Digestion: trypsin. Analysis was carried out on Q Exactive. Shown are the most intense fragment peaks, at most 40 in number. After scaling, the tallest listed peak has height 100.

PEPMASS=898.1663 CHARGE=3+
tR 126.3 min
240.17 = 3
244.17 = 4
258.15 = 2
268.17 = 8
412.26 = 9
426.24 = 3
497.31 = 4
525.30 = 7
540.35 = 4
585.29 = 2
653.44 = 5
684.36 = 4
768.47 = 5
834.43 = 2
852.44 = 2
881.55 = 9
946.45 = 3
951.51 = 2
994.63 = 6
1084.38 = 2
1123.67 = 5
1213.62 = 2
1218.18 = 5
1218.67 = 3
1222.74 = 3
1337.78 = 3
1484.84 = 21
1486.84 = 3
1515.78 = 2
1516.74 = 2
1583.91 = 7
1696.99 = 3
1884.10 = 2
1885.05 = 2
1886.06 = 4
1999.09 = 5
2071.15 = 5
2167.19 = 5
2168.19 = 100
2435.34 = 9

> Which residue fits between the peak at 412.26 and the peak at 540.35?
The gap amounts to 128.09; the matching residue is lysine (K) at residue mass 128.09.

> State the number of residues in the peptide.
Residues: 26.

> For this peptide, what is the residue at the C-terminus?
That is lysine (K).

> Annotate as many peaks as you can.
244.17 y2 +PK | 412.26 y4 +PA | 540.35 y5 +K | 653.44 y6 +I | 768.47 y7 +D | 881.55 y8 +L | 994.63 y9 +L | 1123.67 y10 +E | 1222.74 y11 +V | 1337.78 y12 +D | 1484.84 y13 +F | 1583.91 y14 +V | 1696.99 y15 +L | 1885.05 y17 +ST | 2071.15 y19 +AN(+0.98) | 2168.19 y20 +P | 2435.34 y23 +PGI | 1218.18 y23 2+ | 258.15 b3 +TGV | 525.30 b6 +PGI | 497.31 a6 | 268.17 internal PGI | 585.29 internal PAN(+0.98)STL | 1886.06 y17 iso1

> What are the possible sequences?
TGVPGIPAN(+0.98)STLVFDVELLDIKPAPK (confidence 90%)

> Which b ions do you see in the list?
b3 and b6.

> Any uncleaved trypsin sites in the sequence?
Missed cleavages: none.